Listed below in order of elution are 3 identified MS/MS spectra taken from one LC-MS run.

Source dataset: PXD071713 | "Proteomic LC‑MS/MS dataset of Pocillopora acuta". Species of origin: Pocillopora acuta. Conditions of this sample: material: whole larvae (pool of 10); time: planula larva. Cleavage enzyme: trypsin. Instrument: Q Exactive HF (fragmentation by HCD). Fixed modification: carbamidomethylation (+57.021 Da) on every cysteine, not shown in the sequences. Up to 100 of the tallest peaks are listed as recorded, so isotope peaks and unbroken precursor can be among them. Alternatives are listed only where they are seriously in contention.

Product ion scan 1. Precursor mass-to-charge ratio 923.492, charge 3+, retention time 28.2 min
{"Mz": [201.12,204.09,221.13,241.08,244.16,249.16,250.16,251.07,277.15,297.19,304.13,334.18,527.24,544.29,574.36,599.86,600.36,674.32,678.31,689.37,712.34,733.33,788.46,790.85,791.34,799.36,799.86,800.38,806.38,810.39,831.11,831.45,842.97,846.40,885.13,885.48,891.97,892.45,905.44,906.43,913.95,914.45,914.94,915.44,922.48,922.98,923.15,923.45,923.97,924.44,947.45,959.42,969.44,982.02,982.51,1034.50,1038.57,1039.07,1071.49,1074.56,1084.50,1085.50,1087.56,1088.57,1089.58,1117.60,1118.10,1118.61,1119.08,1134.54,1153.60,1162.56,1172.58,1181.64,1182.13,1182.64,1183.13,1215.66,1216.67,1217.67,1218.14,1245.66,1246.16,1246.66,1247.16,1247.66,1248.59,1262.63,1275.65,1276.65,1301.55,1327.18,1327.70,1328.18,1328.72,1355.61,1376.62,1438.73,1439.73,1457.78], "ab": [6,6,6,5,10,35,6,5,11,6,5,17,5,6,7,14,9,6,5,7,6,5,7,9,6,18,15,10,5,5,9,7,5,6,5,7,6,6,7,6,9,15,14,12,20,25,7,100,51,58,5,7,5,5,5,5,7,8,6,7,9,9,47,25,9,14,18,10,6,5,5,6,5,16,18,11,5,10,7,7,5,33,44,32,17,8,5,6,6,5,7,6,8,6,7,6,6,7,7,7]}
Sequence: IYGAGASALYDKVEIKPSDVDKTTPK selected as M+2
Confidence: 99%
Formula: C124H200N30O41
Calculated monoisotopic mass: 2765.4487 Da
Precursor neutral mass: 2767.454 Da (M+2 peak)
Explained peaks: 244.16 is y2, 574.36 is y5, 788.46 is y7, 1087.56 is y10, 544.29 is y10^2+, 1215.66 is y11, 1457.78 is y13, 842.97 is y15^2+, 982.02 is y17^2+, 1038.57 is y18^2+, 1117.60 is y20^2+, 1181.64 is y22^2+, 1245.66 is y24^2+, 1327.18 is y25^2+, 885.13 is y25^3+, 277.15 is b2, 334.18 is b3, 1438.73 is b14, 885.48 is y8-18, 891.97 is y16-17^2+, 249.16 is a2, 250.16 is a2 iso1, 1039.07 is y18^2+ iso1, 1088.57 is y10 iso1, 1089.58 is y10 iso2, 1118.10 is y20^2+ iso1, 1118.61 is y20^2+ iso2, 1182.13 is y22^2+ iso1, 1182.64 is y22^2+ iso2, 1246.16 is y24^2+ iso1, 1246.66 is y24^2+ iso2, 1247.16 is y24^2+ iso3, 1439.73 is b14 iso1

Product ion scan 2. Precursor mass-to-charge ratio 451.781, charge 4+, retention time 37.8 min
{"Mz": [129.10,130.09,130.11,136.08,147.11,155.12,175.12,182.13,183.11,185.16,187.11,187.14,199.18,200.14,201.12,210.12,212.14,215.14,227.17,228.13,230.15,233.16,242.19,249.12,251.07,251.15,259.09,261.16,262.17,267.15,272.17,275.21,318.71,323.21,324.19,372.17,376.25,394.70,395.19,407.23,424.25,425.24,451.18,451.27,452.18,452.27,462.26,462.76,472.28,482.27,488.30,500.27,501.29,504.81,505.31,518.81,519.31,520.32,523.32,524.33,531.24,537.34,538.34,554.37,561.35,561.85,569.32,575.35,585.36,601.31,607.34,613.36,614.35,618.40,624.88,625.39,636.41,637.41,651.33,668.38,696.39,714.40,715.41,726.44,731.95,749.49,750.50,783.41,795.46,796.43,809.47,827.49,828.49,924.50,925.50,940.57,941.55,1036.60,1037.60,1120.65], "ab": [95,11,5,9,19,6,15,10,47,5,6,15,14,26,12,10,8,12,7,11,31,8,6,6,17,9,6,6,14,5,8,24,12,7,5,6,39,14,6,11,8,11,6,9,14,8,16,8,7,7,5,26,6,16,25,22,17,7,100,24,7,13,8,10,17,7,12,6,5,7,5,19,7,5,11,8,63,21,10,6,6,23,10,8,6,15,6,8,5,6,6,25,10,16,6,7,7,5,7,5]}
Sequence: QVLTLKEELLLFTKK selected as M+1
Confidence: 99%
Formula: C85H147N19O23
Calculated monoisotopic mass: 1802.0917 Da
Protein: Uncharacterized protein (pdam_00014282, A0A3M6V481)
Precursor neutral mass: 1803.095 Da (M+1 peak)
Explained peaks: 147.11 is y1, 275.21 is y2, 376.25 is y3, 523.32 is y4, 262.17 is y4^2+, 636.41 is y5, 318.71 is y5^2+, 749.49 is y6, 1120.65 is y9, 624.88 is y10^2+, 731.95 is y12^2+, 488.30 is y12^3+, 228.13 is b2, 129.10 is y1-18, 130.09 is y1-17, 505.31 is y4-18, 618.40 is y5-18, 210.12 is b2-18, 323.21 is b3-18, 324.19 is b3-17, 424.25 is b4-18, 425.24 is b4-17, 537.34 is b5-18, 795.46 is b7-17, 924.50 is b8-17, 462.26 is b8-18^2+, 1036.60 is b9-18, 1037.60 is b9-17, 518.81 is b9-18^2+, 200.14 is a2, 187.14 is internal LT-28, 199.18 is internal LL-28, 212.14 is internal TK-18, 215.14 is internal LT, 227.17 is internal LL, 230.15 is internal TK, 233.16 is internal LF-28, 242.19 is internal LK, 249.12 is internal FT, 259.09 is internal EE, 261.16 is internal LF, 372.17 is internal EEL, 500.27 is internal LKEE, 130.11 is y1-18 iso1, 462.76 is b8-18^2+ iso1, 524.33 is y4 iso1, 538.34 is b5-18 iso1, 637.41 is y5 iso1, 750.50 is y6 iso1, 925.50 is b8-17 iso1

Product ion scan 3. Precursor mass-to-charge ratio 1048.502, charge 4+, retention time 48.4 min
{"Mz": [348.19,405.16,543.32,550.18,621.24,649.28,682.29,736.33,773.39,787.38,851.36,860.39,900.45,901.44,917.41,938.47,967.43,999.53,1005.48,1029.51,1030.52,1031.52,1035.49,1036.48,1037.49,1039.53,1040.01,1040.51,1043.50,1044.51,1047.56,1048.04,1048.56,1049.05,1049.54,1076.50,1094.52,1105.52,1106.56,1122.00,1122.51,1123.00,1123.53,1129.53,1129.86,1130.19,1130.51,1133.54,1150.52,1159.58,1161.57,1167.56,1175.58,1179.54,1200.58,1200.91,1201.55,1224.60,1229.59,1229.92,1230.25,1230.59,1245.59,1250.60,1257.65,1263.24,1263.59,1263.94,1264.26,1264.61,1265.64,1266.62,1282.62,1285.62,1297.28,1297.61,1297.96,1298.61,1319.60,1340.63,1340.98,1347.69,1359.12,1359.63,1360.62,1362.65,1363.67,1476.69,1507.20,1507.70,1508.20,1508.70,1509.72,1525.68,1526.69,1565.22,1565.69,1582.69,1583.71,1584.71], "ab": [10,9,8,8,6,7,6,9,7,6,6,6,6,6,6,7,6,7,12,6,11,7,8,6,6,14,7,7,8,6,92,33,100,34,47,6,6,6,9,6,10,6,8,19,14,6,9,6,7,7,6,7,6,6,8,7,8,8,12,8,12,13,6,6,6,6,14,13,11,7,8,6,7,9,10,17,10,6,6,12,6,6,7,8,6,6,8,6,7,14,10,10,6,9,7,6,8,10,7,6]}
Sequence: ATETTSTIASVDPAKFDVIFYVGGHGPMFDLADCEVSNK selected as M+1
Confidence: 99%
Formula: C185H281N45O62S2
Calculated monoisotopic mass: 4188.9660 Da
Protein: DJ-1/PfpI domain-containing protein (PMEA_00004279, A0AAU9WCP5)
Precursor neutral mass: 4189.979 Da (M+1 peak)
Explained peaks: 348.19 is y3, 736.33 is y6, 851.36 is y7, 1035.49 is y9, 1150.52 is y10, 649.28 is y11^2+, 1525.68 is y13, 1582.69 is y14, 860.39 is y15^2+, 917.41 is y17^2+, 1122.00 is y20^2+, 1359.12 is y24^2+, 1507.20 is y27^2+, 1043.50 is y28^3+, 1076.50 is y29^3+, 1105.52 is y30^3+, 1200.58 is y33^3+, 1229.59 is y34^3+, 1565.69 is y14-17, 787.38 is b8-18, 1039.53 is b20-17^2+, 1200.91 is y33^3+ iso1, 1229.92 is y34^3+ iso1, 1359.63 is y24^2+ iso1, 1507.70 is y27^2+ iso1, 1508.20 is y27^2+ iso2, 1508.70 is y27^2+ iso3, 1526.69 is y13 iso1